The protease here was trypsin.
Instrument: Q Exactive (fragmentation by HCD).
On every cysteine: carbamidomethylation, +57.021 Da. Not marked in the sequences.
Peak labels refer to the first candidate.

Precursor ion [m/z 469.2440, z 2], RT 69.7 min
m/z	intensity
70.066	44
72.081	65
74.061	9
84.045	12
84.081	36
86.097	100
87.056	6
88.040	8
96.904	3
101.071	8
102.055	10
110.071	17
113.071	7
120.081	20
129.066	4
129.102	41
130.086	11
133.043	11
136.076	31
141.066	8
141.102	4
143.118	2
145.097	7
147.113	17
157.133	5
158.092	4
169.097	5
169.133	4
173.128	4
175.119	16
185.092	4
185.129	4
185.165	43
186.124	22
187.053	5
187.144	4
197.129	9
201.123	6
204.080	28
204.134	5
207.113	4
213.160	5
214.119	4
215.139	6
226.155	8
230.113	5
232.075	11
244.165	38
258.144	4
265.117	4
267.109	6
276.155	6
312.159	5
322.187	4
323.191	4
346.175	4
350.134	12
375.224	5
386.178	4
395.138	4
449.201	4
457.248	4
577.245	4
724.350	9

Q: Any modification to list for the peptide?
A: No, none to report.

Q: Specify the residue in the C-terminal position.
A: Residue: lysine (K).

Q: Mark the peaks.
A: 147.113: y1, 244.165: y2, 232.075: b2, 395.138: b3, 129.102: y1-H2O, 130.086: y1-NH3, 226.155: y2-H2O, 577.245: b5-H2O, 133.043: a1, 204.080: a2, 70.066: immonium P, 72.081: immonium V, 74.061: immonium T, 84.081: immonium K-NH3, 136.076: immonium Y

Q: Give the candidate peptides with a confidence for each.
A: CAYTVVPK
Estimated confidence: good, 95%

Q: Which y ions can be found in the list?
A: y1 and y2.

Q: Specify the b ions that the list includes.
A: b2 and b3.

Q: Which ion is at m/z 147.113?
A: The signal at m/z 147.113 is annotated y1: the last residue (K), charge 1+.

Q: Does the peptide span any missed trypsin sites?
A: No.